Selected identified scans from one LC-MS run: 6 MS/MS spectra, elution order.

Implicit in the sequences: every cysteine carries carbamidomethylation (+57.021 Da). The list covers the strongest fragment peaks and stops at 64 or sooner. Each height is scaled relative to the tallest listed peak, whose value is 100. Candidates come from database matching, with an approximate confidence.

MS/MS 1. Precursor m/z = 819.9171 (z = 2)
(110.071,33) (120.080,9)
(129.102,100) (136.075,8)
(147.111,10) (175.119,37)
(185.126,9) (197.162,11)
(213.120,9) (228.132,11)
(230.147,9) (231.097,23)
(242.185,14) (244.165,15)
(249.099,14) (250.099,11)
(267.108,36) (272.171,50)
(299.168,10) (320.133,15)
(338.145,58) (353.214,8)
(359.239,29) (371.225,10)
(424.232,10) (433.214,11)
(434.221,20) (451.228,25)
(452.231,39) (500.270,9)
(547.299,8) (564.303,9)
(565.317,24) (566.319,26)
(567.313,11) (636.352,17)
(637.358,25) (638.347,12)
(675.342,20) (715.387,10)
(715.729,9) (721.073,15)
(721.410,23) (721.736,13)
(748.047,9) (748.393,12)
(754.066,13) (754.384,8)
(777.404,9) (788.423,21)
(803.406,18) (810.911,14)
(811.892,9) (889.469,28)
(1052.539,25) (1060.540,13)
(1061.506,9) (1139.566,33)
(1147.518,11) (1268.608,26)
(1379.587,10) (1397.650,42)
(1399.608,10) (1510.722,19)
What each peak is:
136.08: imm(Y)
175.12: y1
242.19: b2
353.21: b3-H2O
359.24: y3
371.23: b3
500.27: b4
675.34: y6
788.42: y7
810.91: parent-H2O(2+)
889.47: y8
1052.54: y9
1061.51: b9-NH3
1139.57: y10
1268.61: y11
1397.65: y12
1510.72: y13
Call: KLEESYTLNSDLAR [almost certain, 99%]
Precursor mass error: -3.9 ppm
Matched intensity: 29%
Backbone bonds with an ion: 10 of 13
Observed mass: 1637.820 Da

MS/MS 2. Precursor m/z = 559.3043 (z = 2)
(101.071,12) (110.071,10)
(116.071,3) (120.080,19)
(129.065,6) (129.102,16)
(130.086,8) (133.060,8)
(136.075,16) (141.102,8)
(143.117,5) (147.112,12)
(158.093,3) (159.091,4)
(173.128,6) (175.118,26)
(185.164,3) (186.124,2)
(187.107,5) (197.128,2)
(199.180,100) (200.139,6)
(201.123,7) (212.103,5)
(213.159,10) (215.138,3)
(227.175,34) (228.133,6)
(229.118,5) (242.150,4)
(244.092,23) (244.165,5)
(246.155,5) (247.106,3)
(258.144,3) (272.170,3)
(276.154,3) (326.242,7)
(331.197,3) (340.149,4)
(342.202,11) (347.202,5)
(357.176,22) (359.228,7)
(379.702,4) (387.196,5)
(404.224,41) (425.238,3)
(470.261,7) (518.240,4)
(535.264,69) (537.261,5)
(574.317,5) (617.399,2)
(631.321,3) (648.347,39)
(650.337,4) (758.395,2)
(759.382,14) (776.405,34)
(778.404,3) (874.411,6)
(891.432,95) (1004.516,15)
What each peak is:
101.07: imm(Q)
158.09: y1-NH3
175.12: y1
199.18: a2
201.12: int(LD-CO)
227.18: b2
229.12: int(LD)
242.15: int(QL)
244.09: int(DQ)
246.16: y2
342.20: b3
347.20: y3
357.18: int(LDQ)
379.70: y7-H2O(2+)
387.20: y4-NH3
404.22: y4
470.26: b4
518.24: y5-NH3
535.26: y5
631.32: y6-NH3
648.35: y6
758.40: y7-H2O
759.38: y7-NH3
776.41: y7
874.41: y8-NH3
891.43: y8
1004.52: y9
Call: LLDQLMGTAR [almost certain, 99%]
Precursor mass error: -1.9 ppm
Matched intensity: 73%
Backbone bonds with an ion: 9 of 9
Observed mass: 1116.594 Da

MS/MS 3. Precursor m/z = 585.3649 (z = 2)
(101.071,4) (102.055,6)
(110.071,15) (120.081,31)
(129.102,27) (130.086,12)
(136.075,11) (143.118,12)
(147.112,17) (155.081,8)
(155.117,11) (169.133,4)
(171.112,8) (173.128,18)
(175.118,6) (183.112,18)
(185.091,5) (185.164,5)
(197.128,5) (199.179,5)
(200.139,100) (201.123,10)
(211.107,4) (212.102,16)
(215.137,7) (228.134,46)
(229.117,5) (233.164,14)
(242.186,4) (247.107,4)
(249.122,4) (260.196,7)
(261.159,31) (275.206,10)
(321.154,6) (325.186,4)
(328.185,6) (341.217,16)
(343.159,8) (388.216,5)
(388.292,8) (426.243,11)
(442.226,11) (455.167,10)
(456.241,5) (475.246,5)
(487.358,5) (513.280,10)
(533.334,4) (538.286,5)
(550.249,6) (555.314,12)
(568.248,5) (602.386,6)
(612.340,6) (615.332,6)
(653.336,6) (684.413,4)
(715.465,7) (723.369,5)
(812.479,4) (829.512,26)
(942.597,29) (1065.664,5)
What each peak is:
129.10: y1-H2O
130.09: y1-NH3
147.11: y1
200.14: a2
211.11: b2-NH3
228.13: b2
275.21: y2
328.19: int(LDV)
341.22: b3
343.16: int(NLD)
388.29: y3
442.23: int(NLDV)
456.24: int(LNLD)
487.36: y4
602.39: y5
715.47: y6
812.48: y7-NH3
829.51: y7
942.60: y8
Call: NLLNLDVIKK [almost certain, 99%]
Precursor mass error: -2.3 ppm
Matched intensity: 47%
Backbone bonds with an ion: 8 of 9
Observed mass: 1168.715 Da

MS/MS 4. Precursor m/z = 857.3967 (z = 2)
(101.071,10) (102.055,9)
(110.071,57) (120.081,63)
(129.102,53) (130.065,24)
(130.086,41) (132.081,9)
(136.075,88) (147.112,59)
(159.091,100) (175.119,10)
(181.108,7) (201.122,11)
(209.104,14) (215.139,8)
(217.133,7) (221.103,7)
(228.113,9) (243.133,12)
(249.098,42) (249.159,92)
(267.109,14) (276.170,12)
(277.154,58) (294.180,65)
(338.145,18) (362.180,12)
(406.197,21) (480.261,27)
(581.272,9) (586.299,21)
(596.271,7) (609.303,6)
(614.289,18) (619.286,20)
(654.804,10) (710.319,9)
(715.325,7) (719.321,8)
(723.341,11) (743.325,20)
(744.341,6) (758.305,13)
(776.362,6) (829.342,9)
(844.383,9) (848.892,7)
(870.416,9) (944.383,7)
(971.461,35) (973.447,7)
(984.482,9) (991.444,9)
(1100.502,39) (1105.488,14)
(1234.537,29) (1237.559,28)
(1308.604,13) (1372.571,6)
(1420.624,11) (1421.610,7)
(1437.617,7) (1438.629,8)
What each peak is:
102.06: imm(E)
110.07: imm(H)
120.08: imm(F)
129.10: y1-H2O
130.09: y1-NH3
136.08: imm(Y)
147.11: y1
159.09: imm(W)
181.11: int(AH-CO)
209.10: int(AH)
215.14: int(LE-CO)
243.13: int(LE)
249.10: int(HE-H2O)
249.16: a2
267.11: int(HE)
276.17: y2-H2O
277.15: b2
294.18: y2
338.15: int(EAH)
406.20: b3
480.26: y3
586.30: a5
596.27: b5-H2O
609.30: y4
614.29: b5
619.29: y9(2+)
654.80: y10(2+)
710.32: y11-H2O(2+)
719.32: y11(2+)
723.34: y5
743.33: b6
844.38: b7
848.89: parent-NH3(2+)
870.42: y6
971.46: y7
973.45: b8-H2O
991.44: b8
1100.50: y8
1105.49: b9
1234.54: b10
1237.56: y9
1308.60: y10
1420.62: b11
1437.62: y11
1438.63: y11+i
Call: YLEAHETFNEWFK [almost certain, 99%]
Precursor mass error: -2.7 ppm
Matched intensity: 87%
Backbone bonds with an ion: 11 of 12
Observed mass: 1712.779 Da

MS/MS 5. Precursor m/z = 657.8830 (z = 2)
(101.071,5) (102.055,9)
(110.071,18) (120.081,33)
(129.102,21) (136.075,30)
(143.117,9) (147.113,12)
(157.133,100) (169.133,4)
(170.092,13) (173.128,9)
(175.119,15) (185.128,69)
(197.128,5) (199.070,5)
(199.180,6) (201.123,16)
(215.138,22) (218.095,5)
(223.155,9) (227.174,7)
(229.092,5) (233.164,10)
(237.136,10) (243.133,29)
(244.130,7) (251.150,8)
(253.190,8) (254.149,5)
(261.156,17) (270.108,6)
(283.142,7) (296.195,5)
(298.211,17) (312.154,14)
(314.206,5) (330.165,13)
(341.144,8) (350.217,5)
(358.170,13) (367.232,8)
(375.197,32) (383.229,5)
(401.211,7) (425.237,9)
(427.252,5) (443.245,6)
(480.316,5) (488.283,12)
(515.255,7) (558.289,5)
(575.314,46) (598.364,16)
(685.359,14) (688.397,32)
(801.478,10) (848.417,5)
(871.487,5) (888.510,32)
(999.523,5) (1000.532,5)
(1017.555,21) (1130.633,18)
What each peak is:
102.06: imm(E)
129.10: y1-H2O
147.11: y1
157.13: a2
173.13: int(SL-CO)
185.13: b2
199.18: int(IL-CO)
201.12: int(SL)
215.14: int(LE-CO)
227.17: int(IL)
229.09: int(NN)
243.13: int(LE)
244.13: y2-NH3
261.16: y2
296.20: int(SLI-H2O)
298.21: b3
312.15: int(LES-H2O)
314.21: int(SLI)
330.17: int(LES)
358.17: y3-NH3
375.20: y3
427.25: b4
443.25: int(ILES)
488.28: y4
558.29: y5-NH3
575.31: y5
688.40: y6
801.48: y7
871.49: y8-NH3
888.51: y8
1000.53: y9-NH3
1017.56: y9
1130.63: y10
Call: AILESLISINNK [almost certain, 99%]
Precursor mass error: -3.1 ppm
Matched intensity: 68%
Backbone bonds with an ion: 10 of 11
Observed mass: 1313.751 Da

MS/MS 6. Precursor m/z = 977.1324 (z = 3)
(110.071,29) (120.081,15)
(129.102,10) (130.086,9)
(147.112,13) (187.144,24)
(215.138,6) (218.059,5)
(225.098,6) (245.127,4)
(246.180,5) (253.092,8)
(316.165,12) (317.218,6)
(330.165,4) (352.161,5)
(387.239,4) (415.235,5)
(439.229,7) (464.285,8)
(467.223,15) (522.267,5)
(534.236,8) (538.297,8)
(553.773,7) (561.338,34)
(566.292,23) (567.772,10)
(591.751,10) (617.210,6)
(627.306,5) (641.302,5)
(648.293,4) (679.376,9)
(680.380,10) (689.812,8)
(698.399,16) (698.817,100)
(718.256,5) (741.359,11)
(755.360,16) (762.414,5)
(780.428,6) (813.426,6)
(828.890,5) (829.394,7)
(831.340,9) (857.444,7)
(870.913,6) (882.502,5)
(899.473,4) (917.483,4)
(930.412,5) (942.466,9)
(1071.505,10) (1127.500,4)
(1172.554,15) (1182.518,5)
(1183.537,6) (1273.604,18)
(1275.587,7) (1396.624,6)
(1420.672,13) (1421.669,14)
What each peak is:
110.07: imm(H)
120.08: imm(F)
129.10: y1-H2O
130.09: y1-NH3
147.11: y1
187.14: a2
215.14: b2
218.06: int(GC)
225.10: int(DH-CO)
245.13: int(PF)
246.18: y2
253.09: int(DH)
316.17: int(PFA)
317.22: y3
330.17: b3
352.16: int(DHV)
415.24: int(PFAV)
439.23: a4
464.29: y4
467.22: b4
538.30: a5
561.34: y5
566.29: b5
567.77: b10(2+)
641.30: b11(2+)
679.38: b6
689.81: b12-H2O(2+)
698.40: y6
698.82: b12(2+)
755.36: b13(2+)
762.41: b7-H2O
780.43: b7
813.43: y7
828.89: b14(2+)
829.39: b14(2+)+i
899.47: b8-H2O
917.48: b8
942.47: y8
1071.51: y9
1172.55: y10
1273.60: y11
1396.62: b12
1420.67: y12
1421.67: y12+i
Call: TLDHVLTHGCFDIFTTEEDHPFAVK [almost certain, 99%]
Precursor mass error: +0.0 ppm
Matched intensity: 81%
Backbone bonds with an ion: 22 of 24
Observed mass: 2928.375 Da

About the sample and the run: Organism: Homo sapiens. The sample: run type: fraction series; strain: HCCLM3; material: cells; health: hepatocellular carcinoma; method: Q Exactive, data-dependent LC-MS/MS. The fragmentation method was HCD.